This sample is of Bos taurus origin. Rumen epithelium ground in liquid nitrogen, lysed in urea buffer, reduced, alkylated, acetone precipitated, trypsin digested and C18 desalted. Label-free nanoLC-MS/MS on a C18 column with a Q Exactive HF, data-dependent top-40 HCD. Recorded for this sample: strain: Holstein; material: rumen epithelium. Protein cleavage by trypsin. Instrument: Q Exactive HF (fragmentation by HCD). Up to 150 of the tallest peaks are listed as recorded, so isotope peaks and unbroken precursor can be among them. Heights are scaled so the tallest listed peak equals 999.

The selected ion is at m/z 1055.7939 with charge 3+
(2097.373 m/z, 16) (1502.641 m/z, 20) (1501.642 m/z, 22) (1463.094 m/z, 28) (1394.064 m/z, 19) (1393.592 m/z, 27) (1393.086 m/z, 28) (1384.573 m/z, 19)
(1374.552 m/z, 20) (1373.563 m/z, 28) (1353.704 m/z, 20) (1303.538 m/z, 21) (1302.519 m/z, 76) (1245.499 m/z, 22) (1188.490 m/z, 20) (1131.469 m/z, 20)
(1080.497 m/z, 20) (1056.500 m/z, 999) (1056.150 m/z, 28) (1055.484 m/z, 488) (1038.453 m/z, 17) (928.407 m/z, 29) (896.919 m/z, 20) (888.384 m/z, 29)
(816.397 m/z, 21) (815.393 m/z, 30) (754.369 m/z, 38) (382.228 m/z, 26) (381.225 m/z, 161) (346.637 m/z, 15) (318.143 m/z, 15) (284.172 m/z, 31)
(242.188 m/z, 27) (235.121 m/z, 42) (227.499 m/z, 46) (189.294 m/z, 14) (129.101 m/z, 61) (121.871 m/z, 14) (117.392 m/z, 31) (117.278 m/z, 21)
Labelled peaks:
284.172,y2
381.225,y3
888.384,y7
1131.469,y10
1188.490,y11
1245.499,y12
1302.519,y13
1373.563,y14
1501.642,y16
242.188,b2
815.393,b8
1080.497,b10
896.919,b22 2+
1393.086,b33 2+
129.101,y1-H2O
1384.573,b33-NH3 2+
235.121,internal-PH
382.228,y3 isotope
816.397,b8 isotope
1393.592,b33 2+ isotope
1502.641,y16 isotope
Top candidate: LKTDNAGDQHGGGGGGGGGAGAAGGGGGENYDDPHK
Confidence: 0.90
PTMs: none
Formula: C126H189N45O52
Precursor error: +2.2 ppm
Protein: Heteroous nuclear ribonucleoprotein L (HNRNPL, A0AAA9T365)
Organism: Bos taurus
Residues the ladder does not order: L1-K2, T3-D8, Q9-H10, G11-A20, G21-A22, G27-E29, N30-D33, H35-K36